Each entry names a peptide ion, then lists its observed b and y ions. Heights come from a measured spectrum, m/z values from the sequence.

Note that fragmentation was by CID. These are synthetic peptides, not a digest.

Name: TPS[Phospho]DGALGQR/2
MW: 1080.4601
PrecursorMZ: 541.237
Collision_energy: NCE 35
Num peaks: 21
175.119 270 y1
199.108 350 b2
272.664 30 y5²⁺
301.174 20 y6²⁺
303.178 80 y2
358.688 180 y7²⁺
360.199 999 y3
366.106 40 b3
442.187 200 y8²⁺
473.283 559 y4
481.133 290 b4
490.714 989 y9²⁺
544.320 40 y5
601.342 579 y6
609.192 130 b6
716.369 240 y7
722.276 100 b7
779.297 20 b8
883.367 210 y8
907.356 50 b9
980.420 10 y9

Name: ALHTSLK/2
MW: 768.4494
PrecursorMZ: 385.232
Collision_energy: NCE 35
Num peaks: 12
147.113 50 y1
185.128 90 b2
260.197 10 y2
293.171 999 y5²⁺
322.187 120 b3
347.229 30 y3
349.713 140 y6²⁺
423.235 20 b4
448.277 180 y4
510.267 10 b5
585.336 450 y5
623.351 60 b6

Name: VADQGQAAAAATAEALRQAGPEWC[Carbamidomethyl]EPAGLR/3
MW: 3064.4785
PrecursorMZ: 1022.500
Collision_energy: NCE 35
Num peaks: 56
414.198 30 b4
416.262 10 y4
471.220 30 b5
513.314 70 y5
599.278 60 b6
607.785 40 y10²⁺
636.296 50 y11²⁺
642.357 50 y6
670.315 60 b7
671.814 40 y12²⁺
735.843 20 y13²⁺
741.353 90 b8
798.410 30 b17²⁺
802.388 70 y7
812.390 80 b9
813.894 80 y14²⁺
862.440 50 b18²⁺
870.436 50 y15²⁺
883.427 80 b10
897.958 60 b19²⁺
905.954 120 y16²⁺
926.469 80 b20²⁺
954.464 90 b11
970.476 160 y17²⁺
974.995 40 b21²⁺
988.467 100 y8
1005.994 170 y18²⁺
1039.517 10 b22²⁺
1055.512 20 b12
1056.518 220 y19²⁺
1092.037 460 y20²⁺
1117.510 30 y9
1126.549 40 b13
1127.555 500 y21²⁺
1132.556 30 b23²⁺
1163.074 819 y22²⁺
1198.592 999 y23²⁺
1212.572 50 b24²⁺
1214.562 110 y10
1234.111 899 y24²⁺
1255.591 30 b14
1271.584 140 y11
1277.093 40 b25²⁺
1298.140 110 y25²⁺
1325.619 20 b26²⁺
1326.628 789 b15
1342.621 20 y12
1361.138 20 b27²⁺
1389.649 20 b28²⁺
1390.680 110 y27²⁺
1439.713 20 b16
1446.191 30 b29²⁺
1448.194 170 y28²⁺
1470.679 20 y13
1483.712 20 y29²⁺
1851.931 10 b20

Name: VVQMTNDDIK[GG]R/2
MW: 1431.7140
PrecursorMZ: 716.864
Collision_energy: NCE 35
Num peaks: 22
327.203 490 b3
380.701 10 y5²⁺
417.257 370 y2
437.723 30 y6²⁺
458.243 160 b4
488.246 70 y7²⁺
530.341 300 y3
553.767 70 y8²⁺
559.291 150 b5
617.796 939 y9²⁺
645.368 460 y4
667.330 330 y10²⁺
673.334 140 b6
760.395 360 y5
788.361 140 b7
874.438 759 y6
903.388 110 b8
975.485 999 y7
1016.472 120 b9
1106.526 909 y8
1234.584 200 y9
1258.610 170 b10

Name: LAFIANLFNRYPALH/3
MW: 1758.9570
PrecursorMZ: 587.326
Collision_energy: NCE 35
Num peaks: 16
185.128 30 b2
332.197 50 b3
435.733 30 y7²⁺
437.251 40 y4
445.281 30 b4
509.267 70 y8²⁺
516.318 30 b5
565.809 30 y9²⁺
600.314 10 y5
622.830 110 y10²⁺
658.349 300 y11²⁺
662.364 30 b11²⁺
710.890 40 b12²⁺
714.891 260 y12²⁺
788.425 999 y13²⁺
823.944 120 y14²⁺

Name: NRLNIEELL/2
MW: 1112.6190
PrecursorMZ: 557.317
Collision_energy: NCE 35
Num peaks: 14
245.186 60 y2
271.151 20 b2
374.229 30 y3
384.235 10 b3
435.227 210 b7²⁺
491.769 999 b8²⁺
498.278 30 b4
503.271 70 y4
611.362 110 b5
616.355 20 y5
740.405 80 b6
843.482 10 y7
869.448 260 b7
982.532 80 b8

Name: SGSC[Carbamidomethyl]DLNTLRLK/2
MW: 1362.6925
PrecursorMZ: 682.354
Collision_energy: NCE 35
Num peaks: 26
232.093 26 b3
260.197 118 y2
372.740 13 y6²⁺
392.123 39 b4
416.298 526 y3
429.282 66 y7²⁺
486.795 39 y8²⁺
507.150 381 b5
529.382 355 y4
552.759 197 b10²⁺
566.811 434 y9²⁺
609.301 79 b11²⁺
610.327 618 y10²⁺
620.234 131 b6
630.430 579 y5
638.838 184 y11²⁺
734.277 53 b7
744.473 815 y6
835.325 66 b8
857.557 999 y7
948.409 53 b9
972.584 368 y8
1104.510 355 b10
1132.614 79 y9
1217.594 276 b11
1219.646 92 y10

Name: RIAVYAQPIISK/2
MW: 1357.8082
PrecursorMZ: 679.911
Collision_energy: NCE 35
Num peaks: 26
234.145 160 y2
337.703 40 b6²⁺
341.230 20 b3
347.229 190 y3
401.732 70 b7²⁺
440.298 90 b4
450.259 170 b8²⁺
460.313 20 y4
506.801 60 b9²⁺
545.319 20 y10²⁺
557.366 370 y5
563.343 40 b10²⁺
601.861 10 y11²⁺
603.361 110 b5
606.859 40 b11²⁺
674.398 60 b6
756.461 30 y7
802.457 999 b7
899.510 20 b8
919.525 40 y8
1012.594 470 b9
1018.593 20 y9
1089.630 20 y10
1125.678 440 b10
1202.714 30 y11
1212.710 120 b11

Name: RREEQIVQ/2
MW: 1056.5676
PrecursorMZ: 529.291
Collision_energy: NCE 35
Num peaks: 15
246.145 160 y2
286.151 70 b4²⁺
313.210 310 b2
350.180 300 b5²⁺
406.722 490 b6²⁺
442.252 559 b3
451.241 160 y7²⁺
456.257 999 b7²⁺
487.287 70 y4
571.295 90 b4
616.330 20 y5
699.353 30 b5
812.437 30 b6
901.474 10 y7
911.506 70 b7